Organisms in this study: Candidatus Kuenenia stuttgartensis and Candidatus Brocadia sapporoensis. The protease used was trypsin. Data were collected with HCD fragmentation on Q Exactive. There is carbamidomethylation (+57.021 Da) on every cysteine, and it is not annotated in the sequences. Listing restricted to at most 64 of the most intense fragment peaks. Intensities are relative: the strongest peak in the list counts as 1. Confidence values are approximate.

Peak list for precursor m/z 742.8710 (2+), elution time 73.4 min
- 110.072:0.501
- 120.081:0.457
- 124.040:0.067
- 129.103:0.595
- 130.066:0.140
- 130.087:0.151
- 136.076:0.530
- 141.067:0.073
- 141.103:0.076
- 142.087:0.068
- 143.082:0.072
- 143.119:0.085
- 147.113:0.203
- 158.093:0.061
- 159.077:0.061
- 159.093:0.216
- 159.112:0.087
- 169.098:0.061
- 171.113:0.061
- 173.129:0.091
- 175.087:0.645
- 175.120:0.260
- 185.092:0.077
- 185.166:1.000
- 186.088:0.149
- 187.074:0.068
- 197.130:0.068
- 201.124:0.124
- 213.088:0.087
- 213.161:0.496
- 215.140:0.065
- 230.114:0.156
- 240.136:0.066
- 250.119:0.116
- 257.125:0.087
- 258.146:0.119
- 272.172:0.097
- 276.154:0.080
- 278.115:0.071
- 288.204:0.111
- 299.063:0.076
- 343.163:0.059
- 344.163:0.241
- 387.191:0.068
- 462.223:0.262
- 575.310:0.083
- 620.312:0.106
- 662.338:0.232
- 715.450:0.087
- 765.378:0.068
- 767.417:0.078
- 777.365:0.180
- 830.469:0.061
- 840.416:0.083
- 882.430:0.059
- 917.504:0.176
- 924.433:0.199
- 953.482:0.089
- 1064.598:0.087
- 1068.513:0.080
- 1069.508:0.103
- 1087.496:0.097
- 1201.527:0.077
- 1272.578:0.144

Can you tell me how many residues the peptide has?
13 residues.

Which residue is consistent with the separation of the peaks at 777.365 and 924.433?
The residue mass of phenylalanine (F) is 147.068, which matches the gap of 147.068.

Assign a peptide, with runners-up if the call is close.
VIANYFDSLGEEK, confident, 99%

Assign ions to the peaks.
147.113  y1
276.154  y2
462.223  y4
575.310  y5
662.338  y6
777.365  y7
924.433  y8
1087.496  y9
1272.578  y11
213.161  b2
129.103  y1-18
130.087  y1-17
258.146  y2-18
387.191  y3-18
185.166  a2
143.119  internal LG-28
158.093  internal AN-28
159.077  internal GE-28
171.113  internal LG
173.129  internal SL-28
186.088  internal AN
187.074  internal GE
201.124  internal SL
250.119  internal NY-28
278.115  internal NY
120.081  imm F
136.076  imm Y

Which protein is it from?
Bifunctional purine biosynthesis protein PurH (purH, Q1Q2A3, Kuenenia stuttgartiensis), residues 188 to 200.

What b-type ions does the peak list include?
b2.

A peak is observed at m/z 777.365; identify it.
At m/z 777.365: y7, corresponding to the last 7 residues (DSLGEEK), charge 1+.